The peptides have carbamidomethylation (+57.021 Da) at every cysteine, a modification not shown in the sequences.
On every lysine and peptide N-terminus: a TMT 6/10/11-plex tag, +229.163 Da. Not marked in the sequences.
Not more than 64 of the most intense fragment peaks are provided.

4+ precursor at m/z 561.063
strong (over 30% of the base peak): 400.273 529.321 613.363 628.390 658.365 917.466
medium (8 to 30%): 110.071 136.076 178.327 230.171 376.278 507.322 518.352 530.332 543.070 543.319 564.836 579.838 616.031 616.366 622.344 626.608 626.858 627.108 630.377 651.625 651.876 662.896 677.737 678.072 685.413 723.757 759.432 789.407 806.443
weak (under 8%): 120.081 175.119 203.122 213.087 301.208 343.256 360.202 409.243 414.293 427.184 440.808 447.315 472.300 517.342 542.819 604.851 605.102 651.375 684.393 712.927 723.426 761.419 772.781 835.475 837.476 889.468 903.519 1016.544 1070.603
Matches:
1) IEGEMQVPDVDIRGPK: 99%
Monoisotopic mass: 2240.2240 Da
Bond coverage: 11 of 15
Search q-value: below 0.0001
Source protein: Neuroblast differentiation-associated protein AHNAK (AHNAK, Q09666)
Protein positions: 1092-1107
Protein's organism: Homo sapiens
Identified fragments:
ion	m/z
y9++	613.363
b3	529.321
b4	658.365
y5++	400.273
b6	917.466
whole tag	230.171
b5	789.407
y7++	507.322
y8++	564.836
y10++	662.896
y1	376.278
y9+++	409.243
a6	889.468
b1	343.256
b2	472.300
y9-NH3++	604.851
int. PDVD	427.184
int. PD	213.087
b7	1016.544

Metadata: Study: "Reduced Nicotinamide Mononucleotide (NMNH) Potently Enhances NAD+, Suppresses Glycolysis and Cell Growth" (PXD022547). Species sampled: Homo sapiens. Conditions of this sample: material: cultured cells. Proteolysis was carried out with trypsin. Which instrument and fragmentation? Orbitrap Fusion Lumos and HCD.